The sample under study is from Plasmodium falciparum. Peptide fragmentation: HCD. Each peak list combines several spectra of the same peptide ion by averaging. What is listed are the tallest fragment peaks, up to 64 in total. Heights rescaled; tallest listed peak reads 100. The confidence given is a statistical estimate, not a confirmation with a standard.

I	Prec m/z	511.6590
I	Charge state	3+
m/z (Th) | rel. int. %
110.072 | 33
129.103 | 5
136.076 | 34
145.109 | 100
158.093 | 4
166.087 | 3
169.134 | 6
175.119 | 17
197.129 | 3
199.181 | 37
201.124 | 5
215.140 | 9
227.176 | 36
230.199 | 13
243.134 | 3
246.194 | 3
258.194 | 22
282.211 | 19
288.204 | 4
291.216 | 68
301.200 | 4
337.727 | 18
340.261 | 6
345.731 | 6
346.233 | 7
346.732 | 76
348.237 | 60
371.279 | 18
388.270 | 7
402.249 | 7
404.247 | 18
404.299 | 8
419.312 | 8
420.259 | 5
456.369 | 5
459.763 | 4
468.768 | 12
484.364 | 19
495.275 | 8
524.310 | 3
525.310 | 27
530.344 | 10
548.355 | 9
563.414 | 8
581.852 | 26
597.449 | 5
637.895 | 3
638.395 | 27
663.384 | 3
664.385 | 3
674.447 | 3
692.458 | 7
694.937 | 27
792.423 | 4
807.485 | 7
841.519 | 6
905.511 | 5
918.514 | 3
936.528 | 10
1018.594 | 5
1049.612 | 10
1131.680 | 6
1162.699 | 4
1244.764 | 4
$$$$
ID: [iTRAQ4plex]-ILLLEDEK[iTRAQ4plex]K[iTRAQ4plex] (very strong)
Mods: an iTRAQ 4-plex tag on the N-terminus, an iTRAQ 4-plex tag on K8 and an iTRAQ 4-plex tag on K9
Elemental formula: C62[13C]9H125N14[15N]3O19
Monoisotopic mass: 1531.9551 Da
Explained intensity: 67%
Order taken from the database: none
Annotated peaks: 145.109 -> intact tag, 199.181 -> internal LL-CO, 215.140 -> internal LE-CO, 227.176 -> internal LL, 230.199 -> a1, 243.134 -> internal LE, 258.194 -> b1, 282.211 -> y2++, 291.216 -> y1, 337.727 -> y3-H2O++, 340.261 -> internal LLL, 346.732 -> y3++, 371.279 -> b2, 402.249 -> internal EK[iTRAQ4plex], 404.247 -> y4++, 456.369 -> a3, 459.763 -> y5-H2O++, 468.768 -> y5++, 484.364 -> b3, 525.310 -> y6++, 563.414 -> y2, 581.852 -> y7++, 597.449 -> b4, 638.395 -> y8++, 674.447 -> y3-H2O, 692.458 -> y3, 807.485 -> y4, 841.519 -> b6, 918.514 -> y5-H2O, 936.528 -> y5, 1049.612 -> y6, 1162.699 -> y7